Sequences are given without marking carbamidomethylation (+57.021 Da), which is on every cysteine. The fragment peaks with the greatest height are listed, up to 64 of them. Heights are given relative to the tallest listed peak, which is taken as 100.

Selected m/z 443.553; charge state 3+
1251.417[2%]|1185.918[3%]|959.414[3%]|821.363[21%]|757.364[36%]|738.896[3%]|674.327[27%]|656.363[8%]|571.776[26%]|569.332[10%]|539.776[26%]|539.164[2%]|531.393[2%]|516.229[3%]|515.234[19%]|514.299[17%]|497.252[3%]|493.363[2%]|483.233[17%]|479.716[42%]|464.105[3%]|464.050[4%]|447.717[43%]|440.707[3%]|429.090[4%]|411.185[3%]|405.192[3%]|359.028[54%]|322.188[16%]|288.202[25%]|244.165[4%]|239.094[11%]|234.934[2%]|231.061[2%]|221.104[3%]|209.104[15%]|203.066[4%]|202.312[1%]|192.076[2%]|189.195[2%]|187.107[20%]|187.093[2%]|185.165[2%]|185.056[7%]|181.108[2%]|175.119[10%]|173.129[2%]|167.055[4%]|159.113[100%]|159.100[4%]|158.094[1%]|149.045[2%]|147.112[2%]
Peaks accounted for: 158.094 y1-NH3 | 159.113 a2 | 175.119 y1 | 181.108 int(AH-CO) | 187.107 b2 | 209.104 int(AH) | 288.202 y2 | 322.188 int(IAH) | 411.185 y6 2+ | 447.717 y7-CH4SO 2+ | 479.716 y7 2+ | 483.233 y8-CH4SO 2+ | 514.299 y4 | 515.234 y8 2+ | 539.776 y9-CH4SO 2+ | 571.776 y9 2+ | 674.327 y5 | 757.364 y6-CH4SO | 821.363 y6
Interpretation: SVIAHM[Oxidation]CPEIR
Conf.: 99%
Modified residues: oxidation on M6
Elemental formula: C55H93N17O17S2
Monoisotopic mass: 1327.6377 Da
Matched intensity: 74%
Species: Homo sapiens
Stretches of unproven order: S1-V2, P8-E9

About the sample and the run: Species of origin: Homo sapiens. The sample: strain: U2OS; material: whole cell lysate; method: SILAC (light vs heavy arginine), Q Exactive Top10 DDA. The technique used to fragment the peptides was HCD.